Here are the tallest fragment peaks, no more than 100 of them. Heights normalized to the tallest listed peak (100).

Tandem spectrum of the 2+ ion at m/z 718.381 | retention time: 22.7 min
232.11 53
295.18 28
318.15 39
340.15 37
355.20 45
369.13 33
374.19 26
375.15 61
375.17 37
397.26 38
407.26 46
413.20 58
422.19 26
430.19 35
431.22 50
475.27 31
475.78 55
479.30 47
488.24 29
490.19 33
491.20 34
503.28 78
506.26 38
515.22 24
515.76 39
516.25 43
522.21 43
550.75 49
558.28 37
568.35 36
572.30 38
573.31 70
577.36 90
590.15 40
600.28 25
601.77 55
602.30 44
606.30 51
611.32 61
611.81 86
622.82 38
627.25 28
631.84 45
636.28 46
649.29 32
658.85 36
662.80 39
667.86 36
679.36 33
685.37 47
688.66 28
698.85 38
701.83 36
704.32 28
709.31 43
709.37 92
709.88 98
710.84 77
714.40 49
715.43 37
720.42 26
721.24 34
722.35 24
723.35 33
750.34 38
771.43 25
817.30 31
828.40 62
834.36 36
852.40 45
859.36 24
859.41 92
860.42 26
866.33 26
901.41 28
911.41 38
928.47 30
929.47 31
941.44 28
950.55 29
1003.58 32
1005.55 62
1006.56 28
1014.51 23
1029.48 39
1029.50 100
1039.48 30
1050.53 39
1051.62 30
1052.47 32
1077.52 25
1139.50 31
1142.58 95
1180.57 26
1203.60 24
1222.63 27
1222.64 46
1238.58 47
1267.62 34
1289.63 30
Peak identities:
374.19,int(HHV)
407.26,y3
413.20,b4-H2O
431.22,b4
488.24,b5
503.28,y9^2
506.26,b10-H2O^2
577.36,y5
611.32,y11^2
658.85,y12-H2O^2
667.86,y12^2
704.32,b7-H2O
709.37,parent-H2O^2
709.88,parent-NH3^2
722.35,b7
859.41,b8
1005.55,y9
1029.50,b10
1142.58,b11
1203.60,y11-H2O
1289.63,b12
Interpretation: TLSEGPHHVALFK
Confidence in the match: high, 98%
Next best: none
Mods: none | Chemical formula: C66H102N18O18 | Theoretical neutral mass: 1434.7619 Da | Intensity explained: 28% | Bond coverage: 9 of 12 | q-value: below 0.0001 | Specificity: one end was not made by the enzyme

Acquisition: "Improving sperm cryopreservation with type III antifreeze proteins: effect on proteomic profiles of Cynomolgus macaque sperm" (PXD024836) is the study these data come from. Sample details: organism: Macaca fascicularis; material: sperm. The digest was prepared with trypsin. The measurements were made on timsTOF Pro.